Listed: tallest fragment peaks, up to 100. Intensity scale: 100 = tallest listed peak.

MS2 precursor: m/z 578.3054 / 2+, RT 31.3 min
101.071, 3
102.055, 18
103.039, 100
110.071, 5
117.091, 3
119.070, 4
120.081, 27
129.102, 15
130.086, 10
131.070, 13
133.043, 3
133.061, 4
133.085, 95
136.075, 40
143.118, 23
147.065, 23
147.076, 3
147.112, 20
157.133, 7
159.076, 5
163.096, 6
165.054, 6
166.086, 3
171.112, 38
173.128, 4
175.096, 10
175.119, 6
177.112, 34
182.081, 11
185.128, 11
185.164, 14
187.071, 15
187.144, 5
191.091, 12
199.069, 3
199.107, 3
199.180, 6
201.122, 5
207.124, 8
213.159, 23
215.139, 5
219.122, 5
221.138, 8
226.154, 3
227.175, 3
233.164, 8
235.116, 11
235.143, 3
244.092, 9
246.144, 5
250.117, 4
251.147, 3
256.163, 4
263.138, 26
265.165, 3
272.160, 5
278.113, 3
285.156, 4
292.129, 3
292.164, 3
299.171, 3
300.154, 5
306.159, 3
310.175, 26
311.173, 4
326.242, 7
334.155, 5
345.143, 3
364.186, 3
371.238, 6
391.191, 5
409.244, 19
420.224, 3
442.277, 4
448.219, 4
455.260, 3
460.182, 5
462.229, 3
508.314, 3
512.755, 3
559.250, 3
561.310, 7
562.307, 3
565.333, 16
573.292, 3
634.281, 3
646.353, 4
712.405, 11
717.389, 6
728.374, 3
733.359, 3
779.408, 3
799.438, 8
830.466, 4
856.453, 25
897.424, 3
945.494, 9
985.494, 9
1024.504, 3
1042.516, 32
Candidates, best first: {"LGEGSFGVVYK": 0.99}
Formula: C54H82N12O16
Calculated mass: 1154.5972 Da
Precursor mass error: -0.8 ppm
Explained intensity: 36%
Bonds covered: 10 of 10
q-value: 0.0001
Precursor neutral mass: 1154.596 Da
Residues the ladder does not order: none
Peak identities: Imm-Y 136.075; b2 171.112; y10 1042.516; Imm-F 120.081; y2 310.175; y8 856.453; a2 143.118; y1 147.112; y3 409.244; Imm-E 102.055; y5 565.333; y1-H2O 129.102; y6 712.405; y1-NH3 130.086; y9 985.494; internal-GEG 244.092; y7 799.438; b3 300.154; a3 272.160; internal-GVV 256.163; y10-H2O 1024.504; y4 508.314; internal-GSF 292.129; y2-H2O 292.164; y10-H2O(2+) 512.755

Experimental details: The sample derives from Arabidopsis thaliana. Sample details: material: anthers; time: flower stage 12-15; genotype: QQS overexpression (35S:QQS-GFP); extract: anti-GFP immunoprecipitation. Protein digestion was performed with trypsin. Setup: LTQ, HCD.